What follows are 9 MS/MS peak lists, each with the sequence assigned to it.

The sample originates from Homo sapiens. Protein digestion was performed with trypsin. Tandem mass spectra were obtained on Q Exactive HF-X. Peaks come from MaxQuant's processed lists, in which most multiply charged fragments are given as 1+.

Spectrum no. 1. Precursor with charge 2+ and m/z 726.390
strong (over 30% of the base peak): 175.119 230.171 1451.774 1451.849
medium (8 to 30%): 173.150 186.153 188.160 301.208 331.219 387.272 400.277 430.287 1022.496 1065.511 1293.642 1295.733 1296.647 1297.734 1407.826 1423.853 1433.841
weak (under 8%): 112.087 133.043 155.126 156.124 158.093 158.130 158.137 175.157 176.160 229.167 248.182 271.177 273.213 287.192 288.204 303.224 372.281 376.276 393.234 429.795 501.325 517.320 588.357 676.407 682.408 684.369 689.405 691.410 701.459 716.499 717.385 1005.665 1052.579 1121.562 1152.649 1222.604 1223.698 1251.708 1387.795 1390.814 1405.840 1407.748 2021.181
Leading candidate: [TMT6plex]-TVSATC[Carbamidomethyl]TDVLR
Confidence: confident
Alternatives: n/a
Modified residues: a TMT 6/10/11-plex tag on the N-terminus and carbamidomethylation on C6
Calculated monoisotopic mass: 1450.7653 Da
Residues whose order the peaks leave open: C6-D8
Fragment matches: 112.09 = immonium R-NH3; 133.04 = immonium C(cam); 158.09 = y1-NH3; 175.12 = y1; 230.17 = intact tag; 271.18 = y2-NH3; 288.20 = y2; 303.22 = a1; 331.22 = b1; 387.27 = y3; 430.29 = b2; 517.32 = b3; 588.36 = b4; 689.41 = b5; 717.39 = p-H2O^2; 1022.50 = y9; 1065.51 = b8; 1121.56 = y10; 1451.77 = p

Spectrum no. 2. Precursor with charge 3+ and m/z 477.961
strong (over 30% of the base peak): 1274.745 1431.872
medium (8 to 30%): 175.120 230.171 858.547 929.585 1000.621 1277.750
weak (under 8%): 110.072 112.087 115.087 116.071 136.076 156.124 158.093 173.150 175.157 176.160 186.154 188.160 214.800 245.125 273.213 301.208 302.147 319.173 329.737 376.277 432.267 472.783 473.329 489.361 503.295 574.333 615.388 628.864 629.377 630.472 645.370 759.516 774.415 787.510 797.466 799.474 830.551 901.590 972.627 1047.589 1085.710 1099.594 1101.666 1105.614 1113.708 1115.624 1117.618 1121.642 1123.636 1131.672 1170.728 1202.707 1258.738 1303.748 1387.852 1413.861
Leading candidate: [TMT6plex]-AK[TMT6plex]EAAALGSR
Confidence: confident
Alternatives: n/a
Modified residues: a TMT 6/10/11-plex tag on the N-terminus and a TMT 6/10/11-plex tag on K2
Calculated monoisotopic mass: 1430.8611 Da
Residues whose order the peaks leave open: none
Fragment matches: 112.09 = immonium R-NH3; 158.09 = y1-NH3; 175.12 = y1; 230.17 = intact tag; 245.13 = y2-NH3; 273.21 = a1; 301.21 = b1; 302.15 = y3-NH3; 319.17 = y3; 329.74 = b2^2; 503.30 = y5; 574.33 = y6; 629.38 = b9^2; 630.47 = a2; 645.37 = y7; 759.52 = a3; 774.42 = y8; 787.51 = b3; 830.55 = a4; 858.55 = b4; 901.59 = a5; 929.59 = b5; 972.63 = a6; 1000.62 = b6; 1085.71 = a7; 1113.71 = b7; 1131.67 = y9; 1170.73 = b8; 1431.87 = p

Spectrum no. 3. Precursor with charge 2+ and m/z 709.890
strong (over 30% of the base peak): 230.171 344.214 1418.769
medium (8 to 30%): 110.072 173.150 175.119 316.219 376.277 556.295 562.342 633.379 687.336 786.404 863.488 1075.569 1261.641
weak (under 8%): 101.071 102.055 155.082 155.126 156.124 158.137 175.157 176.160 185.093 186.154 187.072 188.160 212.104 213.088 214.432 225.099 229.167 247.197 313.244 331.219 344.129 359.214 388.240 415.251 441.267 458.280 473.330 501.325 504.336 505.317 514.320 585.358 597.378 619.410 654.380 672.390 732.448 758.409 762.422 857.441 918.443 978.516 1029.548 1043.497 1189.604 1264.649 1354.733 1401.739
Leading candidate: [TMT6plex]-NPDMVAGEK[TMT6plex]
Confidence: confident
Alternatives: n/a
Modified residues: a TMT 6/10/11-plex tag on the N-terminus and a TMT 6/10/11-plex tag on K9
Calculated monoisotopic mass: 1417.7641 Da
Residues whose order the peaks leave open: none
Fragment matches: 102.06 = immonium E; 185.09 = PD-CO internal; 187.07 = GE internal; 213.09 = PD internal; 230.17 = intact tag; 316.22 = a1; 344.13 = PDM internal; 344.21 = b1; 376.28 = y1; 441.27 = b2; 505.32 = y2; 556.30 = b3; 562.34 = y3; 633.38 = y4; 687.34 = b4; 732.45 = y5; 758.41 = a5; 786.40 = b5; 857.44 = b6; 863.49 = y6; 978.52 = y7; 1043.50 = b8; 1075.57 = y8; 1418.77 = p

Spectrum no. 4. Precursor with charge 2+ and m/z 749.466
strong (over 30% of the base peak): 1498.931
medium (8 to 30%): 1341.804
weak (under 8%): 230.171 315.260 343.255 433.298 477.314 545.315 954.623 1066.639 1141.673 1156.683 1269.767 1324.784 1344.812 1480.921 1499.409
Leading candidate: [TMT6plex]-LSDYK[TMT6plex]GK[TMT6plex]
Confidence: fairly confident
Alternatives: n/a
Modified residues: a TMT 6/10/11-plex tag on the N-terminus, a TMT 6/10/11-plex tag on K5 and a TMT 6/10/11-plex tag on K7
Calculated monoisotopic mass: 1496.9171 Da
Residues whose order the peaks leave open: S2-D3, Y4-K5, G6-K7
Fragment matches: 230.17 = intact tag; 315.26 = a1; 343.26 = b1; 433.30 = y2; 477.31 = y4^2; 545.32 = b3

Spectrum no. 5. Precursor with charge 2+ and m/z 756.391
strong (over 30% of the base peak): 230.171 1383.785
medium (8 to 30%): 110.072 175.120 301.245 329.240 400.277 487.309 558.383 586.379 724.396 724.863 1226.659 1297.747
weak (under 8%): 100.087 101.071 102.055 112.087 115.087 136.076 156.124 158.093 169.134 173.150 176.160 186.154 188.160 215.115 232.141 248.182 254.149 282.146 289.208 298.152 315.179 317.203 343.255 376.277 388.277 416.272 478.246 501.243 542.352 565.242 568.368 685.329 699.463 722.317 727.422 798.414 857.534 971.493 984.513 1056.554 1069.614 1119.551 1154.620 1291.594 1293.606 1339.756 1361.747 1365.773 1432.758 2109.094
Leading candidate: [TMT6plex]-VASVLGTM[Oxidation]EM[Oxidation]GR
Confidence: confident
Alternatives: n/a
Modified residues: a TMT 6/10/11-plex tag on the N-terminus, oxidation on M8 and oxidation on M10
Calculated monoisotopic mass: 1510.7686 Da
Residues whose order the peaks leave open: G6-T7, M8-M10
Fragment matches: 102.06 = immonium E; 112.09 = immonium R-NH3; 158.09 = y1-NH3; 175.12 = y1; 215.12 = y2-NH3; 230.17 = intact tag; 232.14 = y2; 301.25 = a1; 315.18 = y3-CH4SO; 329.24 = b1; 400.28 = b2; 487.31 = b3; 558.38 = a4; 568.37 = b4-H2O; 586.38 = b4; 699.46 = b5; 724.40 = p-CH4SO^2; 857.53 = b7; 1069.61 = b9-CH4SO; 1119.55 = y11-CH4SO

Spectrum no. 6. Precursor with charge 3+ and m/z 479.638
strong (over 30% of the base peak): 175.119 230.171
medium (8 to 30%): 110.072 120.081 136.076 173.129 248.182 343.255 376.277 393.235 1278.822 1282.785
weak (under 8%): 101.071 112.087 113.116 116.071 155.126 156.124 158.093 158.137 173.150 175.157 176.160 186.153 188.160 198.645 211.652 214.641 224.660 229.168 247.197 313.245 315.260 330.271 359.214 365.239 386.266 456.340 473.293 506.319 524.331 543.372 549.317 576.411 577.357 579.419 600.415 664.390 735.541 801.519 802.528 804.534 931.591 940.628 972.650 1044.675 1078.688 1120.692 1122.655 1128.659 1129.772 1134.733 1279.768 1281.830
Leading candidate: [TMT6plex]-YIASLK[TMT6plex]QR
Confidence: confident
Alternatives: n/a
Modified residues: a TMT 6/10/11-plex tag on the N-terminus and a TMT 6/10/11-plex tag on K6
Calculated monoisotopic mass: 1435.8917 Da
Residues whose order the peaks leave open: L5-K6
Fragment matches: 101.07 = immonium Q; 112.09 = immonium R-NH3; 136.08 = immonium Y; 158.09 = y1-NH3; 175.12 = y1; 230.17 = intact tag; 365.24 = a1; 393.24 = b1; 506.32 = b2; 577.36 = b3; 664.39 = b4; 931.59 = y6; 1044.68 = y7; 1134.73 = b6

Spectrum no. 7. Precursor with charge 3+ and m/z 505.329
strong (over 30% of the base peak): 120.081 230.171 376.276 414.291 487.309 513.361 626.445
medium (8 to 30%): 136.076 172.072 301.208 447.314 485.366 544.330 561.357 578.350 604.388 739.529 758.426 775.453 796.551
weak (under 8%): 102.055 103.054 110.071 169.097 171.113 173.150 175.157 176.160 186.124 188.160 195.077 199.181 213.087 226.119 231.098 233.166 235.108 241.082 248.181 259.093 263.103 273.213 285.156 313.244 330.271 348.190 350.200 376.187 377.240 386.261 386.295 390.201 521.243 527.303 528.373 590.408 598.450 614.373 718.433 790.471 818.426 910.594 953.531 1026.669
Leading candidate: [TMT6plex]-ALVLIGNVEK[TMT6plex]
Confidence: confident
Alternatives: n/a
Modified residues: a TMT 6/10/11-plex tag on the N-terminus and a TMT 6/10/11-plex tag on K10
Calculated monoisotopic mass: 1512.9645 Da
Residues whose order the peaks leave open: V8-E9
Fragment matches: 102.06 = immonium E; 171.11 = IG internal; 172.07 = GN internal; 230.17 = intact tag; 273.21 = a1; 285.16 = IGN internal; 301.21 = b1; 376.28 = y1; 386.30 = a2; 414.29 = b2; 485.37 = a3; 487.31 = y2-H2O; 513.36 = b3; 598.45 = a4; 604.39 = y3; 626.45 = b4; 718.43 = y4; 739.53 = b5; 758.43 = y5-NH3; 775.45 = y5; 796.55 = b6; 910.59 = b7

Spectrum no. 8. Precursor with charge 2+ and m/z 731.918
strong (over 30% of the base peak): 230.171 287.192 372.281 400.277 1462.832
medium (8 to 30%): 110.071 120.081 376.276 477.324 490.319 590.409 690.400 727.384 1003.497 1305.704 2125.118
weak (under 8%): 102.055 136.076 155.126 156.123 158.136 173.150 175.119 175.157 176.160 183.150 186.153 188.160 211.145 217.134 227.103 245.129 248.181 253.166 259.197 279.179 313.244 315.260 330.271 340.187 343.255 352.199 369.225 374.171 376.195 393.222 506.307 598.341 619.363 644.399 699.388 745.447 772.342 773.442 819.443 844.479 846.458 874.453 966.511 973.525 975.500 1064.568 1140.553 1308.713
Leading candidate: [TMT6plex]-GLPFEAENK[TMT6plex]
Confidence: confident
Alternatives: n/a
Modified residues: a TMT 6/10/11-plex tag on the N-terminus and a TMT 6/10/11-plex tag on K9
Calculated monoisotopic mass: 1461.8233 Da
Residues whose order the peaks leave open: none
Fragment matches: 102.06 = immonium E; 120.08 = immonium F; 230.17 = intact tag; 259.20 = a1; 287.19 = b1; 372.28 = a2; 374.17 = PFE internal; 376.28 = y1; 400.28 = b2; 490.32 = y2; 619.36 = y3; 644.40 = b4; 690.40 = y4; 745.45 = a5; 773.44 = b5; 819.44 = y5; 844.48 = b6; 966.51 = y6; 973.53 = b7; 1462.83 = p

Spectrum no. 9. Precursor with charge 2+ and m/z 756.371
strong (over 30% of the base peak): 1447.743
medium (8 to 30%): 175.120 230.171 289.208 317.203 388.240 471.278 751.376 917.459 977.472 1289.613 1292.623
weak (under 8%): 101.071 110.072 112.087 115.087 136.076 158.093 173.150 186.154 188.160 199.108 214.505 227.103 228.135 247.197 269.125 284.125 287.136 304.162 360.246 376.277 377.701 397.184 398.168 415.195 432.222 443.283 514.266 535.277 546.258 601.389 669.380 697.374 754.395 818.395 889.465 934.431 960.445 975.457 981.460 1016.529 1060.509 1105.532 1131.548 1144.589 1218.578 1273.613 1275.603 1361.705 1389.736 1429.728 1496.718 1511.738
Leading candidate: [TMT6plex]-SAM[Oxidation]PEGYVQER
Confidence: confident
Alternatives: n/a
Modified residues: a TMT 6/10/11-plex tag on the N-terminus and oxidation on M3
Calculated monoisotopic mass: 1510.7289 Da
Residues whose order the peaks leave open: P4-E5
Fragment matches: 101.07 = immonium Q; 112.09 = immonium R-NH3; 136.08 = immonium Y; 158.09 = y1-NH3; 175.12 = y1; 230.17 = intact tag; 284.13 = PEG internal; 287.14 = y2-NH3; 289.21 = a1; 304.16 = y2; 317.20 = b1; 360.25 = a2; 388.24 = b2; 415.20 = y3-NH3; 432.22 = y3; 471.28 = b3-CH4SO; 514.27 = y4-NH3; 535.28 = b3; 546.26 = PEGYV internal; 697.37 = b5-CH4SO; 751.38 = y6; 754.40 = b6-CH4SO; 818.40 = b6; 917.46 = b7-CH4SO; 960.45 = y8-NH3; 977.47 = y8; 981.46 = b7; 1016.53 = b8-CH4SO; 1060.51 = y9-CH4SO; 1131.55 = y10-CH4SO; 1144.59 = b9-CH4SO; 1511.74 = p